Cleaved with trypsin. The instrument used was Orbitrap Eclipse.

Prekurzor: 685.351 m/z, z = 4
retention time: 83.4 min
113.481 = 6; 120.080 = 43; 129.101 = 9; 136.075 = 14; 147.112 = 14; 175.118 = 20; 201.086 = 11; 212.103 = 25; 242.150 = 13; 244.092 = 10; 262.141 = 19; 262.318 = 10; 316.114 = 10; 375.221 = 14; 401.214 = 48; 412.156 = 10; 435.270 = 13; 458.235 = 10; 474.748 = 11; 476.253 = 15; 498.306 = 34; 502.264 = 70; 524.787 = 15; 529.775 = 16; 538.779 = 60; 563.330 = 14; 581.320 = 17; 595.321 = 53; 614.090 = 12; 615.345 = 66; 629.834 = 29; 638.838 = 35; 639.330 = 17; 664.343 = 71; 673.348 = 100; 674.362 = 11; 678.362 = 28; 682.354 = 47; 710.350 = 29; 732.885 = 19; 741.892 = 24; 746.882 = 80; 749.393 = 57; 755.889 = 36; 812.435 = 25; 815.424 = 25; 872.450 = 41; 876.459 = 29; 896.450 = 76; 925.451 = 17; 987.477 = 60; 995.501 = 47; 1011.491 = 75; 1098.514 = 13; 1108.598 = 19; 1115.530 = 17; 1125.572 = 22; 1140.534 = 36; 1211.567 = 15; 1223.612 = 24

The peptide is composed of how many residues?
The peptide is 24 residues long.

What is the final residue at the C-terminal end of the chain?
Arginine [R].

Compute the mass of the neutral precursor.
2737.375 Da. Working: subtract the proton mass 1.00728 from the m/z, then multiply by 4.

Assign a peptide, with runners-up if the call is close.
RLEVPHDTQISSFLQDGEALTPER (prob. 99%)

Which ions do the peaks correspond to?
120.08 immonium F; 175.12 y1; 201.09 int. EA; 242.15 int. QI; 244.09 int. QD; 401.21 y3; 474.75 b8²⁺; 476.25 int. SFLQ; 498.31 b4; 502.26 y4; 529.78 b9-H2O²⁺; 538.78 b9²⁺; 595.32 b10²⁺; 615.35 y5; 629.83 b11-H2O²⁺; 638.84 b11²⁺; 673.35 b12-H2O²⁺; 682.35 b12²⁺; 746.88 b13-H2O²⁺; 755.89 b13²⁺; 812.44 b14²⁺; 815.42 y7; 872.45 y8; 876.46 b15²⁺; 925.45 b16-NH3²⁺; 987.48 y9; 1098.51 y10-NH3; 1115.53 y10

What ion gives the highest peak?
You are looking at b12-H2O²⁺ at m/z 673.348, which corresponds to the first 12 residues (RLEVPHDTQISS), charge 2+ after loss of water.

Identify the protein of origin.
ubiquitinyl hydrolase 1 (TGME49_246090, A0A125YZJ4), residues 163 to 186.

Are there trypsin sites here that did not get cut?
Cleavage did not occur after R1; the total is 1.

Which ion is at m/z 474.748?
The annotation at m/z 474.748 is b8²⁺, which stands for the first 8 residues (RLEVPHDT), charge 2+.